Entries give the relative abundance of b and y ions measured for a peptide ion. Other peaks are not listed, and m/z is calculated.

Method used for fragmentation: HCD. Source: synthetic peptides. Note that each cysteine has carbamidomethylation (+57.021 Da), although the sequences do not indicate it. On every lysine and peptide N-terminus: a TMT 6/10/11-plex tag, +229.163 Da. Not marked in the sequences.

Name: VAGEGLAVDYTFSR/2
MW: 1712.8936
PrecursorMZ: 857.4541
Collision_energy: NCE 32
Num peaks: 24
175.119 460 y1
262.151 70 y2
329.239 779 b1
400.276 370 b2
409.219 60 y3
457.297 130 b3
510.267 70 y4
586.340 320 b4
643.361 190 b5
673.330 999 y5
756.445 230 b6
788.357 70 y6
827.482 300 b7
926.551 120 b8
958.463 70 y8
1041.578 390 b9
1071.547 20 y9
1128.568 120 y10
1204.641 30 b10
1257.611 10 y11
1305.689 20 b11
1314.632 70 y12
1385.670 140 y13
1539.789 60 b13

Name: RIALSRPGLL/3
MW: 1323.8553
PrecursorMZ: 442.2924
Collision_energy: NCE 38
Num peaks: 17
132.102 888 y1
193.639 851 b1^2
245.186 222 y2
250.181 37 b2^2
285.700 148 b3^2
342.242 185 b4^2
385.758 222 b5^2
386.271 185 b1
399.260 407 y4
463.809 148 b6^2
540.846 148 b8^2
555.361 111 y5
642.393 999 y6
755.477 444 y7
770.509 74 b5
826.515 333 y8
939.599 185 y9

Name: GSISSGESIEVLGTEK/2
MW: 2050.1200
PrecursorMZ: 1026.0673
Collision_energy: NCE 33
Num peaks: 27
287.192 200 b1
374.224 430 b2
376.276 849 y1
487.308 599 b3
505.318 350 y2
574.340 420 b4
606.366 220 y3
661.372 270 b5
663.387 999 y4
718.393 110 b6
776.472 689 y5
847.436 490 b7
875.540 420 y6
934.468 400 b8
1004.583 500 y7
1047.552 310 b9
1117.667 120 y8
1176.595 569 b10
1204.699 250 y9
1275.663 430 b11
1333.741 70 y10
1388.747 260 b12
1390.763 220 y11
1445.769 60 b13
1477.795 100 y12
1546.816 50 b14
1564.827 120 y13